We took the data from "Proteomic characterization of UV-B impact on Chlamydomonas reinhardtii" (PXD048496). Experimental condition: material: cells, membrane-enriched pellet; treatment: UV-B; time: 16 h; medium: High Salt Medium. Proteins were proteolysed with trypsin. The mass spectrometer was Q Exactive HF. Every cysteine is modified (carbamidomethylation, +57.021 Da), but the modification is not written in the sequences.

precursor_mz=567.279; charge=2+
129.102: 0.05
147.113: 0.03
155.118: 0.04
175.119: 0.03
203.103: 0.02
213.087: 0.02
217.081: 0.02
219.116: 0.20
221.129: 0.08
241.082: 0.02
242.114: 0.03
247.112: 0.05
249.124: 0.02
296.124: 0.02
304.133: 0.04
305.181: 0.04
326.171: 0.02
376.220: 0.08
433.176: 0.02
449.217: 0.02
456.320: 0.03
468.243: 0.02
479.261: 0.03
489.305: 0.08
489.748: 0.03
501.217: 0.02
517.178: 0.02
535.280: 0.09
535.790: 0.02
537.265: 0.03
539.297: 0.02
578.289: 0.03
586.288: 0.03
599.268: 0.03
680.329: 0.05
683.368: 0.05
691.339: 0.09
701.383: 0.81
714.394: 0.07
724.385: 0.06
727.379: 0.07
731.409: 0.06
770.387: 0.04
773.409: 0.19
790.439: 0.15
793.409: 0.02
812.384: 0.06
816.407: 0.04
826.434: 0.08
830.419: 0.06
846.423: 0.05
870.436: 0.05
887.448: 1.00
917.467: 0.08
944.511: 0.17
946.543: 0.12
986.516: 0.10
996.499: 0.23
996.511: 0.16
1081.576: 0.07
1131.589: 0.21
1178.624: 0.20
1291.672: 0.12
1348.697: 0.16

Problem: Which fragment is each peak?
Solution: 147.113 (y(1)), 305.181 (y(3)), 376.220 (y(4)), 489.305 (y(5)), 701.383 (y(7)), 830.419 (y(8)), 887.448 (y(9)), 986.516 (y(10)), 247.112 (b(2)), 304.133 (b(3)), 433.176 (b(4)), 129.102 (y(1)-H2O), 683.368 (y(7)-H2O), 219.116 (a(2)), 535.280 (p-CH4SO++), 213.087 (internal PD), 326.171 (internal PDI)

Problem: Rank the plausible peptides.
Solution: M[Oxidation]VGEPDIAGTK [99%]